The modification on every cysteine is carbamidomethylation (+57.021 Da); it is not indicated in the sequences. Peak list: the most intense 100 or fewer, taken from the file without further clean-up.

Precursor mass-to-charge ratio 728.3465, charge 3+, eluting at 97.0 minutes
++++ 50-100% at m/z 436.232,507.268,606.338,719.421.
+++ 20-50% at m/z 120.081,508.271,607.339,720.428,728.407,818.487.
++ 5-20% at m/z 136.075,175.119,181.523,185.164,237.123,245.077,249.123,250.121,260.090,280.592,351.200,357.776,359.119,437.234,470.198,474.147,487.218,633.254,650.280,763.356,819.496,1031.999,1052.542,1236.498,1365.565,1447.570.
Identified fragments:
175.119 y1
436.232 y4
507.268 y5
606.338 y6
719.421 y7
818.487 y8
260.090 b3
487.218 b5
650.280 b6
763.356 b7
1236.498 b11
1365.565 b12
470.198 b5-NH3
633.254 b6-NH3
1447.570 b13-NH3
245.077 DE internal
359.119 DEN internal
474.147 DEND internal
120.081 imm(F)
136.075 imm(Y)
437.234 y4 iso1
508.271 y5 iso1
607.339 y6 iso1
720.428 y7 iso1
819.496 y8 iso1
Candidate: DGSLNYIDENDEVLVAGFGR 99%
Formula: C94H143N25O35
Intensity explained: 84%
Backbone bonds with an ion: 11 of 19
Protein: Ribosomal protein RPS23 (RPS23, A0A125YRX2)
Location: 88-107
Neutral mass: 2182.018 Da
Stretches of unproven order: D1-S3, L4-N5, D8-D11, G17-G19

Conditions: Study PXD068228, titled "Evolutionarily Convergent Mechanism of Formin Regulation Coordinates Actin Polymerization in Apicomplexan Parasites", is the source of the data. Species of origin: Toxoplasma gondii ME49. The sample: strain: ME49; extract: in-gel tryptic digest. The proteins had been digested by trypsin. Acquired on Orbitrap Eclipse.